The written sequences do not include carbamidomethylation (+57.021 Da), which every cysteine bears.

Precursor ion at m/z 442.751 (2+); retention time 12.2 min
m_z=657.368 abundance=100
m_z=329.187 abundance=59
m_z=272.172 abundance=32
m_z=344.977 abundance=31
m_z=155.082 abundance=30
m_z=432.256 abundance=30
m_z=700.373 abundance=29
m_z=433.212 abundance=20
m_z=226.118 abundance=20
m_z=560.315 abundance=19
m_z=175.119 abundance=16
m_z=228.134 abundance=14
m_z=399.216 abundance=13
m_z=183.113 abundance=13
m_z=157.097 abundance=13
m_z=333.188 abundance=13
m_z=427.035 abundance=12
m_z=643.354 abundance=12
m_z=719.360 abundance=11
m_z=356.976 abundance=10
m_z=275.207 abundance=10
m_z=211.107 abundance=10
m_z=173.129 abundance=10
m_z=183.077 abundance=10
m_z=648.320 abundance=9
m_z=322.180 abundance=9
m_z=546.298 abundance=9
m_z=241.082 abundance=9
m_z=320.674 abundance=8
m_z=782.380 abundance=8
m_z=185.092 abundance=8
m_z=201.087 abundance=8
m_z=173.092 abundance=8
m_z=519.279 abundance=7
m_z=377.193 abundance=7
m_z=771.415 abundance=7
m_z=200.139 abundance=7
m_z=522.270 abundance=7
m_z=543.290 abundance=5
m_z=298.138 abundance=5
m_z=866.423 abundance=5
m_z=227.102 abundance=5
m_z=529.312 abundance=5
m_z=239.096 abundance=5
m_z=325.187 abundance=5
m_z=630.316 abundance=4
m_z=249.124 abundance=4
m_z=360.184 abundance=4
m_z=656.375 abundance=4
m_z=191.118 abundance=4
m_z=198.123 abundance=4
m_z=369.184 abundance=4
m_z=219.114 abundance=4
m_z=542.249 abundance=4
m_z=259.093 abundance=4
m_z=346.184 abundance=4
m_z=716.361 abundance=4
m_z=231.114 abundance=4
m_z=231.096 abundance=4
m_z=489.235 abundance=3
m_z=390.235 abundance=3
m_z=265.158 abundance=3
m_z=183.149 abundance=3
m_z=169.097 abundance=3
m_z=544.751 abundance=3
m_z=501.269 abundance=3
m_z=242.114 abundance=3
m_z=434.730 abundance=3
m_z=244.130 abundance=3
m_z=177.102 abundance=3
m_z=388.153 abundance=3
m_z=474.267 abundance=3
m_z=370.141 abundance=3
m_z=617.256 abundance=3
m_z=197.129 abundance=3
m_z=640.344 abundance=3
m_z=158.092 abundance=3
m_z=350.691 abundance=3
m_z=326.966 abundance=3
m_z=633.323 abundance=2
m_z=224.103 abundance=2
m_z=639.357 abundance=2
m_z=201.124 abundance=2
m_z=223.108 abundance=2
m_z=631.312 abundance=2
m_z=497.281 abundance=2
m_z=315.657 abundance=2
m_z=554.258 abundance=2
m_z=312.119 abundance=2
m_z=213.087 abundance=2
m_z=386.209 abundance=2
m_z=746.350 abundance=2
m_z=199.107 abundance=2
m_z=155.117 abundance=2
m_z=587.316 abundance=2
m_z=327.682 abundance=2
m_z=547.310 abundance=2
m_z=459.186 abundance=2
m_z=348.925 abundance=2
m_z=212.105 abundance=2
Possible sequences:
1. INPQVASR [99%]
Mods: none
Calculated mass: 883.4876 Da
Matched intensity: 36%
Backbone bonds with an ion: 6 of 7
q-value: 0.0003
Observed mass: 883.487 Da
Peak annotations: 158.092 = y1-17 | 175.119 = y1 | 200.139 = a2 | 211.107 = b2-17 | 228.134 = b2 | 320.674 = y6-17(2+) | 325.187 = b3 | 329.187 = y6(2+) | 333.188 = y3 | 386.209 = y7(2+) | 432.256 = y4 | 543.290 = y5-17 | 560.315 = y5 | 639.357 = y6-18 | 640.344 = y6-17 | 657.368 = y6 | 771.415 = y7

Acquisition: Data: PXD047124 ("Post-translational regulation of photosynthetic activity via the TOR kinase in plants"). The sample is from Nicotiana benthamiana. Sample conditions: material: leaf; treatment: biotin labelling; time: 30 min; extract: streptavidin enrichment of biotinylated proteins. The protease used was trypsin. The mass spectrometer used was Q Exactive, with HCD as the fragmentation method.